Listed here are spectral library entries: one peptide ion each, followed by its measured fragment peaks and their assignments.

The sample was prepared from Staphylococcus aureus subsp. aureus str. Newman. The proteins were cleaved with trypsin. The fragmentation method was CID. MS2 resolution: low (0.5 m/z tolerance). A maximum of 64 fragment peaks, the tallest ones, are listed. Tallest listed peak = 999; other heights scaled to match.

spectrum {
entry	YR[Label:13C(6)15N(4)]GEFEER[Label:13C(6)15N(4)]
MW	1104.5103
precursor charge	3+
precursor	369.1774
#mz	RA	assignment
318.2	999
493.3	982
443.2	753	y3
357.1	627
351.3	600
314.2	571	y2
295.7	563	y4^2
516.3	537	b4
362.2	533
360.0	521	y5^2
332.2	487	b5^2
217.1	436
396.7	321	b6^2
606.4	319
258.6	303	b4^2
245.0	248
309.2	243
425.3	200	y3-H2O
347.4	196
590.3	191	y4
567.4	190
387.7	174	b6-H2O^2
378.3	172
382.7	166
286.6	156
185.1	149	y1
329.3	146
492.4	144
334.2	137
468.1	136
303.7	129
379.5	127
354.3	121
663.4	116	b5
323.3	115	b5-H2O^2
488.5	105
213.1	101
120.1	98	F immonium
350.5	95
486.5	95
330.2	95
172.1	90
358.8	90
337.4	86
313.2	84	b2-NH3
352.2	83
505.9	80
442.3	79
345.2	77
341.3	76
353.3	75
346.4	74
572.4	73	y4-H2O
638.4	71
462.8	69	y7-H2O^2
171.1	67
423.0	67
294.4	66
333.2	64
363.0	62
195.1	62
325.2	60
444.3	59	y3 M+1
517.4	57	b4 M+1
}
Confidence: 0.99